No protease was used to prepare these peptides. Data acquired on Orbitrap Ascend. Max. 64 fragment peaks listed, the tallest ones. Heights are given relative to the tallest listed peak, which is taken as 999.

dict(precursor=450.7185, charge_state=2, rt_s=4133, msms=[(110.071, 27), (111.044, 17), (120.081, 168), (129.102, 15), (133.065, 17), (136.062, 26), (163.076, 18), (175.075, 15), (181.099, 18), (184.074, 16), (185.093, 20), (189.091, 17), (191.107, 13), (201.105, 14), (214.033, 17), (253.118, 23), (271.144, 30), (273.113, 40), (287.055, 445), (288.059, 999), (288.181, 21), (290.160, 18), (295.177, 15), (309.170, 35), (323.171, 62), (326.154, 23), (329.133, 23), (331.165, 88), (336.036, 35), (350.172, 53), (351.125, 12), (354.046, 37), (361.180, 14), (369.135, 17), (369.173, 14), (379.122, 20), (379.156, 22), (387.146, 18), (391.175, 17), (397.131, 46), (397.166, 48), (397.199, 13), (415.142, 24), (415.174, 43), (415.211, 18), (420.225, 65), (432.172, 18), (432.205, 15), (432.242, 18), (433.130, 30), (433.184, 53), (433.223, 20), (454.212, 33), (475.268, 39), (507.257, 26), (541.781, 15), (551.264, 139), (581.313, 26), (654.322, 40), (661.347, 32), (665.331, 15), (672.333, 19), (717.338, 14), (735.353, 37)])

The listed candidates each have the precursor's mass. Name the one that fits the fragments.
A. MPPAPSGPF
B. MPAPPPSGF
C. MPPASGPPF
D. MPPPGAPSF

Choice D (MPPPGAPSF). How many b and y ions does each candidate match? 3 for A, 2 for B, 3 for C and 6 for D.

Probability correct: 0.99
Fragment ions:
- 120.081: Imm-F
- 551.264: b6
- 350.172: y3
- 654.322: y7-H2O
- 735.353: b8
- 253.118: y2
- 326.154: b3
- 672.333: y7
- 717.338: b8-H2O
- 201.105: a2